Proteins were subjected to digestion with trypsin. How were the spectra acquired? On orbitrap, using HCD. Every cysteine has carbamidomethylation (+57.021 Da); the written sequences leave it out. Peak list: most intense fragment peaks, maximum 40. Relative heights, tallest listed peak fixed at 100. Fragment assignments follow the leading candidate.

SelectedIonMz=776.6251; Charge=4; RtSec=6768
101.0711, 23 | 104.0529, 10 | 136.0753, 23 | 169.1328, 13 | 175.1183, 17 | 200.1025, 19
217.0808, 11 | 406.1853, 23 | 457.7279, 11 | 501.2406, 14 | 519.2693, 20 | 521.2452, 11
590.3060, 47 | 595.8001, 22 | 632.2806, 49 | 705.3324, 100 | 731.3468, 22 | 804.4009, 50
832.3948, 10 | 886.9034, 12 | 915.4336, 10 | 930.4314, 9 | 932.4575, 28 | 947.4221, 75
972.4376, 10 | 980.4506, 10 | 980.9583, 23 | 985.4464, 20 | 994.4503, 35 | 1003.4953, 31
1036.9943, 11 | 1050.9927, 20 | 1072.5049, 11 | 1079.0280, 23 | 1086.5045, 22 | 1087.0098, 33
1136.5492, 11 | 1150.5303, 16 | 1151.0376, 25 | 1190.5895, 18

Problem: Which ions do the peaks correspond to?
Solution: 175.1183 y1 +R | 406.1853 y3 +CA | 519.2693 y4 +L | 590.3060 y5 +A | 705.3324 y6 +D | 804.4009 y7 +V | 932.4575 y8 +Q | 1003.4953 y9 +A | 980.9583 y17^2 | 1079.0280 y19^2 +PV | 1136.5492 y20^2 +D | 501.2406 b5 | 632.2806 b6 +M | 731.3468 b7 +V | 832.3948 b8 +T | 947.4221 b9 +D | 886.9034 b16^2 | 994.4503 b18^2 +NT | 1050.9927 b19^2 +L | 1086.5045 b20^2 +A | 1150.5303 b21^2 +Q | 915.4336 y8-NH3 | 457.7279 y8-H2O^2 | 985.4464 b18-H2O^2 | 200.1025 internal-AQ | 217.0808 internal-SE | 101.0711 imm. Q | 104.0529 imm. M | 1087.0098 b20^2 iso1 | 1151.0376 b21^2 iso1

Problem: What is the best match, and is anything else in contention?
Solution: RSEAGMVTDPVTCRPDNTLAQVDALCAR
Conf.: 0.99
Lower-ranked matches: -

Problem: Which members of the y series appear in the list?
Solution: y1, y3, y4, y5, y6, y7, y8, y9, y17, y19 and y20.